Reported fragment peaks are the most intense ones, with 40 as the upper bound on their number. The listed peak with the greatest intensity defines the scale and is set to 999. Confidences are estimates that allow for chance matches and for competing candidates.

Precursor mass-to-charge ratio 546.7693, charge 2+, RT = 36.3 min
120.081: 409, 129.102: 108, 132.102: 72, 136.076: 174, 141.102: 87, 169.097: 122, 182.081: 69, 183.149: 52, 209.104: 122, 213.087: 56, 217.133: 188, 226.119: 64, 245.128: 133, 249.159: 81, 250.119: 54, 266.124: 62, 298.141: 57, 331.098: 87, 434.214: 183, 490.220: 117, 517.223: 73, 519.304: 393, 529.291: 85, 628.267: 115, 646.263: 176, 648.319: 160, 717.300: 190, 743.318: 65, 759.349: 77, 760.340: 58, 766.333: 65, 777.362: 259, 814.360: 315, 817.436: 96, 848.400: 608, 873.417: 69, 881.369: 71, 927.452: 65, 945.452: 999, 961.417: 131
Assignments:
y1 +L 132.102
y6 648.319
y7 +E 777.362
y8 +A 848.400
y9 +P 945.452
b2 +FP 245.128
b9 961.417
y7-H2O 759.349
y7-NH3 760.340
a2 217.133
internal PA-CO 141.102
internal PA 169.097
internal PAE 298.141
imm(F) 120.081
Match: FPAESDKDAL (prob. 99%)
Elemental formula: C48H73N11O18; Calculated monoisotopic mass: 1091.5135 Da; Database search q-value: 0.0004; Protein match: Calcium-binding and coiled-coil domain-containing protein 1 (CALCOCO1, Q9P1Z2); Protein's organism: Homo sapiens; Neutral mass: 1091.524 Da; Residues whose order the peaks leave open: S5-A9

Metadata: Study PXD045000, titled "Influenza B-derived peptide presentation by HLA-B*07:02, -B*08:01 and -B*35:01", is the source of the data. This one is from Homo sapiens. The sample: strain: C1R.B*35:01; material: B-lymphoblastoid cells; genotype: transfected with HLA-B*35:01; treatment: uninfected; extract: HLA class I peptides immunopurified with W6/32 antibody; fraction: pool 5. No protease digestion was performed before the peptides were measured. For these measurements the instrument was Q Exactive.